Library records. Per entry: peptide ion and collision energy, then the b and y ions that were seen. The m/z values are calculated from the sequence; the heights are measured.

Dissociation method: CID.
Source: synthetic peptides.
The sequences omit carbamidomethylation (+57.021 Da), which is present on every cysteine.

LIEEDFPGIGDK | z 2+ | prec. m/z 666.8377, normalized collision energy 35
• mz:227.175 | relInt:15 | ion:b2
• mz:262.140 | relInt:1 | ion:y2
• mz:293.663 | relInt:1 | ion:y6^2
• mz:319.161 | relInt:15 | ion:y3
• mz:356.218 | relInt:11 | ion:b3
• mz:367.198 | relInt:1 | ion:y7^2
• mz:424.711 | relInt:1 | ion:y8^2
• mz:432.245 | relInt:2 | ion:y4
• mz:485.261 | relInt:7 | ion:b4
• mz:489.232 | relInt:6 | ion:y9^2
• mz:489.267 | relInt:6 | ion:y5
• mz:553.754 | relInt:13 | ion:y10^2
• mz:586.320 | relInt:57 | ion:y6
• mz:600.288 | relInt:14 | ion:b5
• mz:610.296 | relInt:8 | ion:y11^2
• mz:733.388 | relInt:23 | ion:y7
• mz:747.356 | relInt:18 | ion:b6
• mz:844.409 | relInt:2 | ion:b7
• mz:848.415 | relInt:24 | ion:y8
• mz:901.430 | relInt:1 | ion:b8
• mz:977.457 | relInt:33 | ion:y9
• mz:1014.514 | relInt:15 | ion:b9
• mz:1071.536 | relInt:2 | ion:b10
• mz:1106.500 | relInt:100 | ion:y10
• mz:1186.563 | relInt:2 | ion:b11
• mz:1219.584 | relInt:1 | ion:y11

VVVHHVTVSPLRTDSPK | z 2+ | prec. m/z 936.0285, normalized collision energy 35
• mz:298.213 | relInt:1 | ion:b3
• mz:331.198 | relInt:20 | ion:y3
• mz:435.271 | relInt:19 | ion:b4
• mz:436.261 | relInt:3 | ion:b8^2
• mz:446.225 | relInt:2 | ion:y4
• mz:457.259 | relInt:2 | ion:y8^2
• mz:528.303 | relInt:2 | ion:b10^2
• mz:547.272 | relInt:4 | ion:y5
• mz:550.309 | relInt:1 | ion:y10^2
• mz:572.330 | relInt:42 | ion:b5
• mz:650.367 | relInt:1 | ion:y12^2
• mz:662.896 | relInt:6 | ion:b12^2
• mz:671.399 | relInt:57 | ion:b6
• mz:703.373 | relInt:7 | ion:y6
• mz:713.420 | relInt:6 | ion:b13^2
• mz:718.896 | relInt:24 | ion:y13^2
• mz:770.933 | relInt:68 | ion:b14^2
• mz:772.446 | relInt:17 | ion:b7
• mz:787.426 | relInt:67 | ion:y14^2
• mz:814.449 | relInt:17 | ion:b15^2
• mz:816.457 | relInt:4 | ion:y7
• mz:836.960 | relInt:36 | ion:y15^2
• mz:862.976 | relInt:19 | ion:b16^2
• mz:871.515 | relInt:70 | ion:b8
• mz:886.494 | relInt:9 | ion:y16^2
• mz:913.510 | relInt:45 | ion:y8
• mz:958.547 | relInt:9 | ion:b9
• mz:1000.542 | relInt:65 | ion:y9
• mz:1055.600 | relInt:1 | ion:b10
• mz:1099.611 | relInt:22 | ion:y10
• mz:1168.684 | relInt:4 | ion:b11
• mz:1200.658 | relInt:100 | ion:y11
• mz:1299.727 | relInt:69 | ion:y12
• mz:1324.785 | relInt:7 | ion:b12
• mz:1425.833 | relInt:2 | ion:b13
• mz:1436.786 | relInt:53 | ion:y13
• mz:1540.859 | relInt:56 | ion:b14
• mz:1573.844 | relInt:5 | ion:y14
• mz:1627.891 | relInt:5 | ion:b15
• mz:1672.913 | relInt:1 | ion:y15
• mz:1724.944 | relInt:1 | ion:b16

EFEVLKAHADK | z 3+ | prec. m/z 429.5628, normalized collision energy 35
• mz:147.113 | relInt:22 | ion:y1
• mz:235.622 | relInt:8 | ion:y4^2
• mz:262.140 | relInt:6 | ion:y2
• mz:271.140 | relInt:5 | ion:y5^2
• mz:277.118 | relInt:10 | ion:b2
• mz:333.177 | relInt:8 | ion:y3
• mz:335.188 | relInt:47 | ion:y6^2
• mz:391.730 | relInt:100 | ion:y7^2
• mz:406.161 | relInt:16 | ion:b3
• mz:409.226 | relInt:3 | ion:b7^2
• mz:441.264 | relInt:70 | ion:y8^2
• mz:470.236 | relInt:8 | ion:y4
• mz:505.229 | relInt:2 | ion:b4
• mz:505.785 | relInt:95 | ion:y9^2
• mz:541.273 | relInt:4 | ion:y5
• mz:570.788 | relInt:83 | ion:b10^2
• mz:618.313 | relInt:1 | ion:b5
• mz:669.368 | relInt:1 | ion:y6
• mz:746.408 | relInt:1 | ion:b6

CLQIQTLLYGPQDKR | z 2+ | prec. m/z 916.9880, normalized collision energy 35
• mz:274.122 | relInt:1 | ion:b2
• mz:303.214 | relInt:17 | ion:y2
• mz:402.181 | relInt:24 | ion:b3
• mz:418.241 | relInt:2 | ion:y3
• mz:432.222 | relInt:1 | ion:y7^2
• mz:515.265 | relInt:9 | ion:b4
• mz:545.306 | relInt:1 | ion:y9^2
• mz:546.299 | relInt:2 | ion:y4
• mz:643.323 | relInt:31 | ion:b5
• mz:643.352 | relInt:31 | ion:y5
• mz:700.374 | relInt:100 | ion:y6
• mz:716.401 | relInt:6 | ion:y12^2
• mz:744.371 | relInt:6 | ion:b6
• mz:780.431 | relInt:12 | ion:y13^2
• mz:829.932 | relInt:7 | ion:b14^2
• mz:836.973 | relInt:7 | ion:y14^2
• mz:857.455 | relInt:12 | ion:b7
• mz:863.437 | relInt:78 | ion:y7
• mz:970.539 | relInt:12 | ion:b8
• mz:976.521 | relInt:49 | ion:y8
• mz:1089.605 | relInt:19 | ion:y9
• mz:1133.602 | relInt:15 | ion:b9
• mz:1190.624 | relInt:41 | ion:b10
• mz:1190.653 | relInt:41 | ion:y10
• mz:1287.677 | relInt:1 | ion:b11
• mz:1318.711 | relInt:26 | ion:y11
• mz:1415.735 | relInt:2 | ion:b12
• mz:1431.795 | relInt:14 | ion:y12
• mz:1530.762 | relInt:4 | ion:b13
• mz:1559.854 | relInt:3 | ion:y13
• mz:1658.857 | relInt:3 | ion:b14

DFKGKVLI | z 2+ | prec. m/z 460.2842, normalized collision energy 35
• mz:132.102 | relInt:1 | ion:y1
• mz:245.186 | relInt:5 | ion:y2
• mz:263.103 | relInt:3 | ion:b2
• mz:265.189 | relInt:1 | ion:y5^2
• mz:329.237 | relInt:11 | ion:y6^2
• mz:338.195 | relInt:1 | ion:b6^2
• mz:344.254 | relInt:1 | ion:y3
• mz:391.198 | relInt:2 | ion:b3
• mz:394.737 | relInt:27 | ion:b7^2
• mz:402.771 | relInt:100 | ion:y7^2
• mz:448.219 | relInt:7 | ion:b4
• mz:472.349 | relInt:1 | ion:y4
• mz:529.371 | relInt:22 | ion:y5
• mz:576.314 | relInt:7 | ion:b5
• mz:657.466 | relInt:13 | ion:y6
• mz:675.382 | relInt:7 | ion:b6
• mz:788.466 | relInt:7 | ion:b7
• mz:804.534 | relInt:1 | ion:y7